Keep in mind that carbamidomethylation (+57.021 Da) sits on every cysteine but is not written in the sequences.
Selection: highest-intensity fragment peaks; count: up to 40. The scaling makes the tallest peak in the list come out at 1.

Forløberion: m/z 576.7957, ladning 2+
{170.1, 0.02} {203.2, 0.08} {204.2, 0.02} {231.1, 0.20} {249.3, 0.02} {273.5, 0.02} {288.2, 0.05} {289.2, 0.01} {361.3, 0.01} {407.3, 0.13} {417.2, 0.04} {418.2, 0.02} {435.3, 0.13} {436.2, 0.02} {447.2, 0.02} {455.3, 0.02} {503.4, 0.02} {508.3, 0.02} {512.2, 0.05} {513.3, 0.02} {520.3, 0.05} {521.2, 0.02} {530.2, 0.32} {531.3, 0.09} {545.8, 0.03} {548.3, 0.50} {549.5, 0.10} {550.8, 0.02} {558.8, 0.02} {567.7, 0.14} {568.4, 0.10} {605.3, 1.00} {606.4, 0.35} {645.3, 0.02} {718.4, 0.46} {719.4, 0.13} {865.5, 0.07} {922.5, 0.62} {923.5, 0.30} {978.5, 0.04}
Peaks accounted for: 361.3 y2+, 508.3 y3+, 605.3 y4+, 718.4 y5+, 865.5 y6+, 922.5 y7+, 231.1 b2+, 288.2 b3+, 435.3 b4+, 548.3 b5+, 645.3 b6+, 978.5 b8+, 417.2 b4-H2O+, 203.2 a2+, 407.3 a4+, 520.3 a5+, 567.7 precursor-H2O++, 436.2 b4+ 13C, 549.5 b5+ 13C, 606.4 y4+ 13C, 719.4 y5+ 13C, 923.5 y7+ 13C
Candidate: TEGFLPFWR, 99%
Modifications: none | Chemical formula: C57H77N13O13 | Theoretical neutral mass: 1151.5764 Da | Explained intensity: 84% | Bond coverage: 7 of 8 | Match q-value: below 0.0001

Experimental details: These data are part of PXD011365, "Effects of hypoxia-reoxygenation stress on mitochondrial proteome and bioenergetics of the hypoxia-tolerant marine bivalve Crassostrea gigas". The sample analysed here came from Magallana gigas. Protein cleavage by trypsin. Fragment m/z values are accurate only to about 0.5.